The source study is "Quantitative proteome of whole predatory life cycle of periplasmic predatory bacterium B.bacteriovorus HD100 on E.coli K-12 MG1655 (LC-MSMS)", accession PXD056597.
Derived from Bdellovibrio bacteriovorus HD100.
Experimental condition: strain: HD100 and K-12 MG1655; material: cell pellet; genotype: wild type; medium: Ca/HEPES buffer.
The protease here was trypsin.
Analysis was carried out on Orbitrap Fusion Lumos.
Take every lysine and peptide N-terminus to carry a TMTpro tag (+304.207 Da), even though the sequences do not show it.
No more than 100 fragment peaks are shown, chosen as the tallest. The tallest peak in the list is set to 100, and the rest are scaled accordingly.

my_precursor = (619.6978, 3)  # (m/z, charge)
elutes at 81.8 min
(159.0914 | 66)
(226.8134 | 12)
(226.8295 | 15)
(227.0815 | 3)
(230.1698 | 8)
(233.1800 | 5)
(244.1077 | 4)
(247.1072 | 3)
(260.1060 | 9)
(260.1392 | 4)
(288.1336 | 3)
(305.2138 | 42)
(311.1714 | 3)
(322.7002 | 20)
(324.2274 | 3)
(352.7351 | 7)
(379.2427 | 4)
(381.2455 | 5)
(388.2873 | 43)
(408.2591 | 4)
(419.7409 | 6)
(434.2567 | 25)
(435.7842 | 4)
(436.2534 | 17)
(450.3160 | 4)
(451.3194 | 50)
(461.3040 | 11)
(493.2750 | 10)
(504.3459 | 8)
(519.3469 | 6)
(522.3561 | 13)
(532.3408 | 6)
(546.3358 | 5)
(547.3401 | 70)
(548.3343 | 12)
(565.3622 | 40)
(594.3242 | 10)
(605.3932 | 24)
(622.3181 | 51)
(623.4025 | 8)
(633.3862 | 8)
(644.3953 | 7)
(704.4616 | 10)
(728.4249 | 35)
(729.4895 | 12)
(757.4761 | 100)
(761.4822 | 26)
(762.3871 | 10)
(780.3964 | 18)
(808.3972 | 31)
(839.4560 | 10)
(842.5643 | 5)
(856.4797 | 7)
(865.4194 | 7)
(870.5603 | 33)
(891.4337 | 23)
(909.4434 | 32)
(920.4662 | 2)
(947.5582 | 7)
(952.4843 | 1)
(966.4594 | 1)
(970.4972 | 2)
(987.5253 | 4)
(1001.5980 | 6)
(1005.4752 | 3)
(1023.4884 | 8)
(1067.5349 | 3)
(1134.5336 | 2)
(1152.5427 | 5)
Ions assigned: 451.32 y1, 565.36 y2, 728.42 y3, 856.48 y4, 987.53 y5, 434.26 b1, 547.34 b2, 644.40 b3, 757.48 b4, 870.56 b5, 1001.60 b6, 548.33 y2-NH3, 839.46 y4-NH3, 970.50 y5-NH3, 519.35 a2, 842.56 a5, 324.23 int IPL, 305.21 intact tag
Peptide: EIPLIMQYNK (99%)
Precursor error: -0.6 ppm
Explained intensity: 43%
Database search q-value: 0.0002
Organism: Bdellovibrio bacteriovorus
Measured neutral mass: 1856.072 Da
Stretches of unproven order: none